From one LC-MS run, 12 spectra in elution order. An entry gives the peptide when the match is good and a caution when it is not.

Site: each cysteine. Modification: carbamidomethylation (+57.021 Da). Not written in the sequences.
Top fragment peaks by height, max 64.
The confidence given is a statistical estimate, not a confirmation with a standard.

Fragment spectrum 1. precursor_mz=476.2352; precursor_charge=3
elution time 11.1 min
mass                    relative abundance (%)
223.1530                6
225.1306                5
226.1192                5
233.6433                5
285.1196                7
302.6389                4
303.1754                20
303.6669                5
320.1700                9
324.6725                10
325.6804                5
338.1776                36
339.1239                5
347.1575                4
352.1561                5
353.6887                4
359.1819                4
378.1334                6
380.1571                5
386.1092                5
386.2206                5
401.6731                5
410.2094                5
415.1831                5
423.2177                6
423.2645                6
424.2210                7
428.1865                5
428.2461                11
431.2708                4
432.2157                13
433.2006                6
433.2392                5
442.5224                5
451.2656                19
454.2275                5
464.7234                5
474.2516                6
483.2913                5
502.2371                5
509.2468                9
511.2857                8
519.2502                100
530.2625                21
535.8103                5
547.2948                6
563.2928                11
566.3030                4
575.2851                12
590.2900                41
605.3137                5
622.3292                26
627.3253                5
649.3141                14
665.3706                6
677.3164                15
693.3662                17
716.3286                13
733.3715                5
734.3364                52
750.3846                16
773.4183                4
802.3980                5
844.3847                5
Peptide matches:
#1 SLHINGAGSASEQR (99%)
Fragment annotation:
303.1754: y2
320.1700: b3-H2O
338.1776: b3
410.2094: b9-H2O 2+
415.1831: y3-NH3
432.2157: y3
451.2656: b4
519.2502: y4
547.2948: b5-H2O
590.2900: y5
605.3137: b6-NH3
622.3292: b6
665.3706: a7
677.3164: y6
693.3662: b7
716.3286: y7-H2O
733.3715: b8-NH3
734.3364: y7
750.3846: b8
844.3847: y9-H2O

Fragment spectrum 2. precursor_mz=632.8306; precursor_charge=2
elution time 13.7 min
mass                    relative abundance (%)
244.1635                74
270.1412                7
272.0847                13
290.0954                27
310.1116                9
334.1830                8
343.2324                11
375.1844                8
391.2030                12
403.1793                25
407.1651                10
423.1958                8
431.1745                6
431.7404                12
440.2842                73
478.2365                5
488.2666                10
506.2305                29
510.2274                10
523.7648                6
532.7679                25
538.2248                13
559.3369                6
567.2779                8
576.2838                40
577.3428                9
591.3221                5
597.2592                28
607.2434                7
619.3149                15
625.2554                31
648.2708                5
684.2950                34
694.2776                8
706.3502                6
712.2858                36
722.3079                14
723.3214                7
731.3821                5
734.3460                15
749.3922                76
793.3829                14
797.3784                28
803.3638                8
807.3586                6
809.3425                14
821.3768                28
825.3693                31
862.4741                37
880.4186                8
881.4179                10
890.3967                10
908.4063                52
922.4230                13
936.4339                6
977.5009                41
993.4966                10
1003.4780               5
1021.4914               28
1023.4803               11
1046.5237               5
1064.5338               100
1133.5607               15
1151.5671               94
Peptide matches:
#1 ISSDLDGHPVPK (99%)
Fragment annotation:
244.1635: y2
270.1412: b3-H2O
272.0847: int(SSD-H2O)
290.0954: int(SSD)
310.1116: int(DGH)
334.1830: int(HPV)
343.2324: y3
375.1844: a4
403.1793: b4
407.1651: int(DGHP)
423.1958: int(LDGH)
431.1745: int(SDLD)
431.7404: y8 2+
440.2842: y4
523.7648: y10-H2O 2+
532.7679: y10 2+
567.2779: y11-H2O 2+
576.2838: y11 2+
577.3428: y5
731.3821: y7-H2O
749.3922: y7
797.3784: a8
807.3586: b8-H2O
825.3693: b8
862.4741: y8
922.4230: b9
977.5009: y9
993.4966: a10
1003.4780: b10-H2O
1021.4914: b10
1046.5237: y10-H2O
1064.5338: y10
1133.5607: y11-H2O
1151.5671: y11

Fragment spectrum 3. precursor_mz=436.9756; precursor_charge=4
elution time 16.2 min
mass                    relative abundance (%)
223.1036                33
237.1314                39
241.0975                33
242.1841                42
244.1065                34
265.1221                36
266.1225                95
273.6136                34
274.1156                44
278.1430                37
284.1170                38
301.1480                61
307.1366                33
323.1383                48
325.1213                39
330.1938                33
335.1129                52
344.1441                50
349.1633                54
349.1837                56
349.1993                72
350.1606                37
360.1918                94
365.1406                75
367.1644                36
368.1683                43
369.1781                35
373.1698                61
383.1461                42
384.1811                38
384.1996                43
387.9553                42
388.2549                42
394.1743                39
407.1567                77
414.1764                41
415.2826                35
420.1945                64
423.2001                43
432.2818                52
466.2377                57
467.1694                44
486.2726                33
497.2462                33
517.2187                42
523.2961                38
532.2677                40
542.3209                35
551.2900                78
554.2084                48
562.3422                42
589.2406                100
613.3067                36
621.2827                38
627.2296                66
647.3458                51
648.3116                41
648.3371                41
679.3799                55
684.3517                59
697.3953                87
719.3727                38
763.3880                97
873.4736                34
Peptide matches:
#1 AAATLSFGPEREAEPAK (45%)
Fragment annotation:
551.2900: b11 2+
719.3727: b8

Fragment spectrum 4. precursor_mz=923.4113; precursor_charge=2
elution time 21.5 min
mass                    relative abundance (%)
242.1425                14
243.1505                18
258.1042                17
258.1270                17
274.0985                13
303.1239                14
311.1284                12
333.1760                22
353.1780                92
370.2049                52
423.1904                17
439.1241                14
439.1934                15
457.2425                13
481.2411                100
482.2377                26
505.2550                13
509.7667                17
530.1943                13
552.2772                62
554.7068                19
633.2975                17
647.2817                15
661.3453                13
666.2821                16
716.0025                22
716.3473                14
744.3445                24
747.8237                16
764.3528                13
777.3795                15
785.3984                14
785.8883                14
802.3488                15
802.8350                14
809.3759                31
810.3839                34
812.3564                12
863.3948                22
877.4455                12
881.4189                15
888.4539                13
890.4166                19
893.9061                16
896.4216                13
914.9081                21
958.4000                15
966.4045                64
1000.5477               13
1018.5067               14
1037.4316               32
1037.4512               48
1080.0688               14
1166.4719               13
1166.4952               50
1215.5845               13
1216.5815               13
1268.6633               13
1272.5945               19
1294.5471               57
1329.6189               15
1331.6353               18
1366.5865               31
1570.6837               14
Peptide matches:
#1 [Gln->pyro-Glu]-QLQQAQEAGM[Oxidation]EEEVEK (99%)
Fragment annotation:
353.1780: b3
481.2411: b4
552.2772: b5
633.2975: y5
744.3445: y6-H2O
802.3488: y14-H2O 2+
802.8350: y14-NH3 2+
809.3759: b7
863.3948: b8-NH3
914.9081: p-NH3 2+
966.4045: y8
1037.4512: y9
1166.4952: y10
1294.5471: y11
1570.6837: b14

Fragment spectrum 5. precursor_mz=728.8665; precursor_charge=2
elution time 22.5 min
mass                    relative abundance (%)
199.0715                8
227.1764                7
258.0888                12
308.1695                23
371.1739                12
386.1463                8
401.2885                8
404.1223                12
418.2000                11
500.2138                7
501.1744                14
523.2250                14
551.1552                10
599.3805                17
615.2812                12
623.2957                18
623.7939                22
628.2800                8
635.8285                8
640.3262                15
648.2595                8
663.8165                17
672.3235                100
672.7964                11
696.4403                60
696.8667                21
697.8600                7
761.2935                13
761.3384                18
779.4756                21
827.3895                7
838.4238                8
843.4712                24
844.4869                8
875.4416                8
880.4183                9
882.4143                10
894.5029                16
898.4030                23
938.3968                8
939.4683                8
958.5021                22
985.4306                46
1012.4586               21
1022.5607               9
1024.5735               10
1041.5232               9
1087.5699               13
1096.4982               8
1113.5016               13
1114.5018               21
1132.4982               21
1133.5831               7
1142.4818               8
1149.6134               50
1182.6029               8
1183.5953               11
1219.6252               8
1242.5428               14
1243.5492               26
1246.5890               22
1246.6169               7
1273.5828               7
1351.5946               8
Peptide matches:
#1 IPCQDM[Oxidation]PPTLIR (99%)
Fragment annotation:
371.1739: b3
386.1463: int(PCQ)
401.2885: y3
404.1223: int(CQD)
501.1744: int(PCQD)
551.1552: int(CQDM[Oxidation])
599.3805: y5
615.2812: y10-NH3 2+
623.7939: y10 2+
640.3262: y11-CH4SO 2+
663.8165: y11-NH3 2+
672.3235: y11 2+
696.4403: y6
696.8667: p-CH4SO 2+
761.2935: b6
779.4756: y7-CH4SO
843.4712: y7
894.5029: y8-CH4SO
958.5021: y8
1022.5607: y9-CH4SO
1246.5890: y10

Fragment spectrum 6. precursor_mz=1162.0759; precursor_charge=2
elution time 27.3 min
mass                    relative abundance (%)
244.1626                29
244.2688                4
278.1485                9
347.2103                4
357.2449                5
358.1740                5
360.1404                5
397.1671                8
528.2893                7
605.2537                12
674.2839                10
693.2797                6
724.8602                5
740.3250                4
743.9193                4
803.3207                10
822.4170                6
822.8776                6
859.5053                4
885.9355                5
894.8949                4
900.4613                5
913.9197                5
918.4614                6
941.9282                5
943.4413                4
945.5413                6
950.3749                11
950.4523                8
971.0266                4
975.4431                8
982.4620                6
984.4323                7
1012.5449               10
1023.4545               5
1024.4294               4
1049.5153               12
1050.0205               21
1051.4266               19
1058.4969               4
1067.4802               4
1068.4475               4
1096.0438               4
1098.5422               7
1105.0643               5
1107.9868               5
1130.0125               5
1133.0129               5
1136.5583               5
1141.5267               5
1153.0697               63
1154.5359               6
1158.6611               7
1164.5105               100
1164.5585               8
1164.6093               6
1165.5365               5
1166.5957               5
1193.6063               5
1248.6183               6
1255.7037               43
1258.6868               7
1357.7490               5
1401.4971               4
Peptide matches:
#1 QPPPDSSEETPPTTQNFIIPK (90%)
Fragment annotation:
244.1626: y2
357.2449: y3
360.1404: int(EET)
605.2537: b6-NH3
859.5053: y7
885.9355: y16-H2O 2+
950.3749: b9-NH3
1049.5153: y19 2+
1050.0205: y19 2+ 13C
1051.4266: b10-NH3
1068.4475: b10
1153.0697: p-H2O 2+
1158.6611: y10
1255.7037: y11

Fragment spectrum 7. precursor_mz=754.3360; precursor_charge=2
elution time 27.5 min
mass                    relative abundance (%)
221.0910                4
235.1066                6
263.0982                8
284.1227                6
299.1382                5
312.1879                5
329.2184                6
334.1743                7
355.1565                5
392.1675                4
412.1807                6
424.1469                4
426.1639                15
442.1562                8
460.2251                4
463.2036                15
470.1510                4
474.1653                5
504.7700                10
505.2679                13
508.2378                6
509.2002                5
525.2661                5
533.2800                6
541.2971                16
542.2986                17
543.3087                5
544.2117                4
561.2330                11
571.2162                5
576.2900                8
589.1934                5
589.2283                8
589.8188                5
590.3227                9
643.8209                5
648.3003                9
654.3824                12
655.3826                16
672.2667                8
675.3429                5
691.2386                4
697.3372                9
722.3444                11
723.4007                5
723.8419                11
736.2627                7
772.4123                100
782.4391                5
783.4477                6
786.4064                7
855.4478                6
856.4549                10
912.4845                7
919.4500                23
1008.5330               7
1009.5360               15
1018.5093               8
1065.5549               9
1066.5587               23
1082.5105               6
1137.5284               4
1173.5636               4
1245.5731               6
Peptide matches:
#1 FDYYM[Oxidation]PVIAGCR (99%)
Fragment annotation:
235.1066: a2
263.0982: b2
392.1675: y3
426.1639: b3
442.1562: int(DYY)
460.2251: y8 2+
463.2036: y4
474.1653: int(YYM[Oxidation])
561.2330: a4
571.2162: b4-H2O
576.2900: y5
589.1934: int(DYYM[Oxidation])
589.2283: b4
672.2667: b5-CH4SO
736.2627: b5
772.4123: y7
855.4478: y8-CH4SO
919.4500: y8
1018.5093: y9-CH4SO
1082.5105: y9
1245.5731: y10

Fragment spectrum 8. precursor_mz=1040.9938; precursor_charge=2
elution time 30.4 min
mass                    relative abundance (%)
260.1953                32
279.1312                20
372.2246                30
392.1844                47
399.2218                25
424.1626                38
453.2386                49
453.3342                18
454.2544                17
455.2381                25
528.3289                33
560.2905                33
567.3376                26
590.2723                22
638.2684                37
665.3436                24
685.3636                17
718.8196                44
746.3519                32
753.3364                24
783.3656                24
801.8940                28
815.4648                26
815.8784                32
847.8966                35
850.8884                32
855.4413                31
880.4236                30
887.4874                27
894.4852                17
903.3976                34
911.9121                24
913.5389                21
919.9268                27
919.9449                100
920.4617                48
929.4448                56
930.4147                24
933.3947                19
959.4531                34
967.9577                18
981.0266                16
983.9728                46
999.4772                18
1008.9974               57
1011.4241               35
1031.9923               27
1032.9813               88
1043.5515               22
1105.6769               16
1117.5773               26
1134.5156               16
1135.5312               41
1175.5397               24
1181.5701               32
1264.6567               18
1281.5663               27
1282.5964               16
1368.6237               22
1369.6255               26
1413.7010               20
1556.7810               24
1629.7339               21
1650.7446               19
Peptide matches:
#1 NGAPIIM[Oxidation]SFPHFYQADEK (99%)
Fragment annotation:
453.2386: b5
590.2723: y5
746.3519: b13 2+
753.3364: y6
783.3656: b8-NH3
903.3976: b16 2+
919.9449: y15 2+
929.4448: b9-H2O
967.9577: b17 2+
983.9728: y17 2+
1031.9923: p-H2O 2+
1117.5773: b11-CH4SO
1134.5156: y9
1181.5701: b11
1281.5663: y10
1368.6237: y11
1369.6255: y11 13C

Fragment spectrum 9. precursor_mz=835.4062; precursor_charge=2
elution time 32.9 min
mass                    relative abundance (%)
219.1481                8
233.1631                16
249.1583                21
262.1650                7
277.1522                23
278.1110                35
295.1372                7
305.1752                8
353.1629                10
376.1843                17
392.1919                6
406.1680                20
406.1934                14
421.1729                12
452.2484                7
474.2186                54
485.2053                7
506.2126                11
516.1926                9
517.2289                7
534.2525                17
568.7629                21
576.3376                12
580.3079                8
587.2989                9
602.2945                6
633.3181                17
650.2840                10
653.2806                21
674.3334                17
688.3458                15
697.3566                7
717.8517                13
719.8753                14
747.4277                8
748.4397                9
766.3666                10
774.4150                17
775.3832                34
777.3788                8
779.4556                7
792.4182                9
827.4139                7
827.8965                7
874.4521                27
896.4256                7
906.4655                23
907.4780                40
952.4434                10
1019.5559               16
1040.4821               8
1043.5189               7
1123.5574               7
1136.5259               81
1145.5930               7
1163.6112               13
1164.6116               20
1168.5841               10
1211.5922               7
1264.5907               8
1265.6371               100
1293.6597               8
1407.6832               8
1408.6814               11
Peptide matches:
#1 LYEQPSWIFCNGR (90%)
Fragment annotation:
249.1583: a2
277.1522: b2
406.1934: b3
421.1729: int(YEQ)
506.2126: y4
517.2289: b4-NH3
534.2525: b4
568.7629: y9 2+
653.2806: y5
766.3666: y6
952.4434: y7
1136.5259: y9
1264.5907: y10
Likely co-fragmented peptide: YNQPFFVTSLPDDK, charge 2, m/z 835.91; its peaks: b2 278.1110, b3 406.1680, y4 474.2186, y5 587.2989, y6 674.3334, y7 775.3832, y8 874.4521, b7 896.4256, y10 1168.5841, y11 1265.6371

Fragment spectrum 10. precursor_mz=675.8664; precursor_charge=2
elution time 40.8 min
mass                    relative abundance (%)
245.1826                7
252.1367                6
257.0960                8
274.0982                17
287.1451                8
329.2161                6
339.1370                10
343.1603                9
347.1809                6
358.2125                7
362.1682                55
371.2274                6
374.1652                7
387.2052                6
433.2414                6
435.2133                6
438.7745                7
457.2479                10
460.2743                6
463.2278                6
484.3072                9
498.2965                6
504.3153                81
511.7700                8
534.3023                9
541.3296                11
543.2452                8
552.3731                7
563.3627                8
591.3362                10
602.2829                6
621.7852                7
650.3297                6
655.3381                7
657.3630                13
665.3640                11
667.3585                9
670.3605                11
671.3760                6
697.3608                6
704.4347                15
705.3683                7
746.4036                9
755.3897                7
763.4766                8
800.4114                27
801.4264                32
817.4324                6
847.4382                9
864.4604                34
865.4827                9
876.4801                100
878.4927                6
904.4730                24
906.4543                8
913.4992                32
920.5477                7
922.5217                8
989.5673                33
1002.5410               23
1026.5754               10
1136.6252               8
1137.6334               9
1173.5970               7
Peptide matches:
#1 DVFLGDTVPFIK (90%)
Fragment annotation:
358.2125: int(PFI)
362.1682: b3
457.2479: b4-H2O
504.3153: y4
667.3585: p-NH3 2+
704.4347: y6
876.4801: y8
989.5673: y9
1136.6252: y10
1137.6334: y10 13C
Likely co-fragmented peptide: KLELSDNIISGGLEVLAEK, charge 3, m/z 676.71; its peaks: b3 371.2274, y4 460.2743, b4 484.3072, b7 800.4114, b8 913.4992, y10 1002.5410, b9 1026.5754

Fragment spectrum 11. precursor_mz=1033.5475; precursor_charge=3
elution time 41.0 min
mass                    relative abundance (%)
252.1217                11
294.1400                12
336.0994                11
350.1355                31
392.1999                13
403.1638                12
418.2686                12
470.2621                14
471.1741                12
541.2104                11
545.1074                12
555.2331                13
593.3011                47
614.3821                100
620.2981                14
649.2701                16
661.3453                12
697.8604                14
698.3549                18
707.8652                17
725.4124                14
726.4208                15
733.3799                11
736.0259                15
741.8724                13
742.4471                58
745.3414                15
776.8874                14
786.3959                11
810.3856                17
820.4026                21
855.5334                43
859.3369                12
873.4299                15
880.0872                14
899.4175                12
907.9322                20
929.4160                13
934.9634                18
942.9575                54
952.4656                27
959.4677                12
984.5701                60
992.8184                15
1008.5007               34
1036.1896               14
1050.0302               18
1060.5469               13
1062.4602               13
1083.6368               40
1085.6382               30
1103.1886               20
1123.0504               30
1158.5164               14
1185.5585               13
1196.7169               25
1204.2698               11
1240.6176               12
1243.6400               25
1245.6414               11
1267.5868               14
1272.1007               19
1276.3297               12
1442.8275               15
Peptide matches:
#1 DAHVAVTQYQVLSSASSSALVELQPVTGIK (90%)
Fragment annotation:
418.2686: y4
470.2621: int(VELQ)
593.3011: b6
614.3821: y6
697.8604: b13-H2O 2+
698.3549: b13-NH3 2+
725.4124: y7-NH3
741.8724: b14-NH3 2+
742.4471: y7
776.8874: b15-H2O 2+
820.4026: b16-H2O 2+
855.5334: y8
907.9322: b18-NH3 2+
942.9575: b19-H2O 2+
984.5701: y9
1008.5007: b20 2+
1083.6368: y10
1196.7169: y11

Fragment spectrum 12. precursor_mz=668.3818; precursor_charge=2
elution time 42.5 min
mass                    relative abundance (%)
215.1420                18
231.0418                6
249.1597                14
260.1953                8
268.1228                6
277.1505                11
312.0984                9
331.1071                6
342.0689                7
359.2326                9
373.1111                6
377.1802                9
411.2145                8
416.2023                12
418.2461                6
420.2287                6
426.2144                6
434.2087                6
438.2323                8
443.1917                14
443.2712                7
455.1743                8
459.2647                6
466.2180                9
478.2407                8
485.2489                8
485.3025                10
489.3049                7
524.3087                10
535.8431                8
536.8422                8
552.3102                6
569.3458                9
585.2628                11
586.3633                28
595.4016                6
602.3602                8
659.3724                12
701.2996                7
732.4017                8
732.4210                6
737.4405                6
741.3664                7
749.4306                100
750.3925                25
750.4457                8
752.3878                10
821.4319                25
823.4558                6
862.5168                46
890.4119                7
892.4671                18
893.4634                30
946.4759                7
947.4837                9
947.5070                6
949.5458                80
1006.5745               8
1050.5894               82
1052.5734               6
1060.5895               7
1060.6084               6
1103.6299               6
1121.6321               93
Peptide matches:
#1 TLATSLYNLLAR (99%)
Fragment annotation:
215.1420: b2
552.3102: y10-H2O 2+
569.3458: y5-NH3
586.3633: y5
659.3724: p-H2O 2+
732.4017: b7-H2O
749.4306: y6
750.3925: b7
862.5168: y7
949.5458: y8
1050.5894: y9
1103.6299: y10-H2O
1121.6321: y10

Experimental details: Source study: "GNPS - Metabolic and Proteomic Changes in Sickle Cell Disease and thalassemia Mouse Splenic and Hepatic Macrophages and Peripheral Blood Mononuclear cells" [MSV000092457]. The sample derives from Mus musculus. Recorded for this sample: material: spleen macrophages; health: beta-thalassemia; genotype: Hbbth3/+ (heterozygous beta1/beta2 globin deletion). Protein digestion was performed with trypsin. Run on timsTOF Pro 2.